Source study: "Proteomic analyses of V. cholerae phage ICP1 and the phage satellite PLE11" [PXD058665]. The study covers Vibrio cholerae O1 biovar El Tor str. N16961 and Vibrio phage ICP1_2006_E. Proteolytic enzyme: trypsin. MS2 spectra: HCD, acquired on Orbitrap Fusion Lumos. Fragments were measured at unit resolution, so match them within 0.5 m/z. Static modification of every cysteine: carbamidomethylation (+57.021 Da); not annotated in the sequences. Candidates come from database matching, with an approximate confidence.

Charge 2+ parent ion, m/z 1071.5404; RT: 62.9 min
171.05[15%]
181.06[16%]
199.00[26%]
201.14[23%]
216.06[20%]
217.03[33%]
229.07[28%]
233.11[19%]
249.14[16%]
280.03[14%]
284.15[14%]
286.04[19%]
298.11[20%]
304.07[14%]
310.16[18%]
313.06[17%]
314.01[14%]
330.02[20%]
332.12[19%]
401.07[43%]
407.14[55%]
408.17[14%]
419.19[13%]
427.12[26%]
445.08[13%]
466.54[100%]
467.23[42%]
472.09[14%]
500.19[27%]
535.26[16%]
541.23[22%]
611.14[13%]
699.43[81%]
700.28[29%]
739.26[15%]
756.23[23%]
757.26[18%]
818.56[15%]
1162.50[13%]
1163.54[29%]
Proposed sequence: IDTDSVTFTPTVQ(deam)NSKPYK
Confidence in the match: 55%
Other candidates: IDTDSVTFTPTVQN(deam)SKPYK - 30%
These differ only in where the modification sits.
Neutral mass: 2141.066 Da
Fragment matches (top candidate):
407.14	y3
229.07	b2
427.12	b4-H2O
201.14	a2
330.02	b3
310.16	y2
535.26	y4
408.17	y3 13C
1162.50	y10
445.08	b4